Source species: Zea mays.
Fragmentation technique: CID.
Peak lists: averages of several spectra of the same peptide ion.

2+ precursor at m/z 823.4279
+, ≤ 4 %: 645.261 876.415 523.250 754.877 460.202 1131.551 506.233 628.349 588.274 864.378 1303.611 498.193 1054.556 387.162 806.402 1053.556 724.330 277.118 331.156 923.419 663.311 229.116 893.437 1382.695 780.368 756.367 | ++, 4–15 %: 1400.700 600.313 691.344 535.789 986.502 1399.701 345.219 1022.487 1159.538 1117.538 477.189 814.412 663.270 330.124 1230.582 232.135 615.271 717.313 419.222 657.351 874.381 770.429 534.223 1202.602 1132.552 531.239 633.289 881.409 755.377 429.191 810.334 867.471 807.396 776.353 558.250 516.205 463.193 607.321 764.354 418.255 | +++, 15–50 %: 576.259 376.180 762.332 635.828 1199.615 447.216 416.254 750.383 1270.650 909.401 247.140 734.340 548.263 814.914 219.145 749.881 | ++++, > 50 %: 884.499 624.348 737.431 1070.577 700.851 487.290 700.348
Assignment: FVEAEWFLHAALGR (almost certain, 99%)
Modifications: none
Calculated monoisotopic mass: 1644.8413 Da
Bonds covered: 12 of 13
Annotated peaks: 232.135 [y2]; 345.219 [y3]; 416.254 [y4]; 487.290 [y5]; 624.348 [y6]; 737.431 [y7]; 884.499 [y8]; 1070.577 [y9]; 535.789 [y9^2]; 1199.615 [y10]; 600.313 [y10^2]; 1270.650 [y11]; 635.828 [y11^2]; 1399.701 [y12]; 700.348 [y12^2]; 749.881 [y13^2]; 247.140 [b2]; 376.180 [b3]; 447.216 [b4]; 576.259 [b5]; 762.332 [b6]; 909.401 [b7]; 1022.487 [b8]; 1159.538 [b9]; 1230.582 [b10]; 607.321 [y6-17]; 867.471 [y8-17]; 1053.556 [y9-17]; 691.344 [y12-18^2]; 558.250 [b5-18]; 219.145 [a2]; 419.222 [a4]; 548.263 [a5]; 734.340 [a6]; 881.409 [a7]; 1131.551 [a9]; 814.412 [precursor-18^2]; 229.116 [internal-VE]; 330.124 [internal-EAE]; 387.162 [internal-AEW]; 429.191 [internal-VEAE]; 463.193 [internal-EWF]; 516.205 [internal-EAEW]; 534.223 [internal-AEWF]; 700.851 [y12^2+i]; 750.383 [y13^2+i]; 814.914 [precursor-18^2+i]; 1054.556 [y9-17+i]; 1400.700 [y12+i]